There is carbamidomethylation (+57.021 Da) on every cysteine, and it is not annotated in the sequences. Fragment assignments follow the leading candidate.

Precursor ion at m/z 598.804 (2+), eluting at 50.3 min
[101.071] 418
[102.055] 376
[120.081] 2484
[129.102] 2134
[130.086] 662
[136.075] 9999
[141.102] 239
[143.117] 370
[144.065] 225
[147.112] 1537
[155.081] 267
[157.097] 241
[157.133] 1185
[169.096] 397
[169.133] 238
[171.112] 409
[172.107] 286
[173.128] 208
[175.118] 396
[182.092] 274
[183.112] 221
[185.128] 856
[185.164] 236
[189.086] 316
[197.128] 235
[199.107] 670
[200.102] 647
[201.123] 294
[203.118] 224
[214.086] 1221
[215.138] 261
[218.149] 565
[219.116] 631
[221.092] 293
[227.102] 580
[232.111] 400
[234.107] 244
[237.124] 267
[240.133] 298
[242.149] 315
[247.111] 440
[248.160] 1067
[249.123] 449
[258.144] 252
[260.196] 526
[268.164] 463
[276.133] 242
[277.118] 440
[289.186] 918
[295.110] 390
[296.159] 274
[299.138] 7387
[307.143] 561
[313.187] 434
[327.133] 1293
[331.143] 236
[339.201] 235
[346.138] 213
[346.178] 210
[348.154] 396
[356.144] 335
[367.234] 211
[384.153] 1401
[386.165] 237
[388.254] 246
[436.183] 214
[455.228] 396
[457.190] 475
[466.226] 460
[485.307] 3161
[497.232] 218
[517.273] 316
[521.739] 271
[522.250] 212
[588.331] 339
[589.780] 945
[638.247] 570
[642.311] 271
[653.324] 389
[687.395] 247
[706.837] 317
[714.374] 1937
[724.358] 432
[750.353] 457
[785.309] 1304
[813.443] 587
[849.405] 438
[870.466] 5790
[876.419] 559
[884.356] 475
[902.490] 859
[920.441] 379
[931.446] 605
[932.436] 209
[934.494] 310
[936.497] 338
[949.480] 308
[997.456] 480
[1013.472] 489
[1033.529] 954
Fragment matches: 129.102 = y1-H2O+, 130.086 = y1-NH3+, 136.075 = imm Y, 143.117 = int VA-CO, 147.112 = y1+, 157.097 = int GV, 169.133 = int PV-CO, 171.112 = int VA, 197.128 = int PV, 201.123 = y2-NH3+, 218.149 = y2+, 221.092 = int YG, 242.149 = int VAA, 268.164 = int PVA, 289.186 = y3+, 299.138 = a2+, 327.133 = b2+, 339.201 = int PVAA, 384.153 = b3+, 386.165 = int GVND, 388.254 = y4+, 485.307 = y5+, 517.273 = y10++, 714.374 = y7+, 813.443 = y8+, 870.466 = y9+, 1033.529 = y10+
Peptide call: YYGVNDPVAAK (firm)
Calculated monoisotopic mass: 1195.5873 Da | Explained intensity: 56% | Cleavages seen: 9 of 10 | Measured neutral mass: 1195.593 Da | Order not fixed by the main ion series: N5-D6

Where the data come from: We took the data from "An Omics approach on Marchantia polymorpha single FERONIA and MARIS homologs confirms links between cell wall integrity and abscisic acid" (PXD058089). The sample was obtained from Marchantia polymorpha. Peptides were generated by digestion with trypsin. Note that the data were acquired on Q Exactive Plus with HCD fragmentation.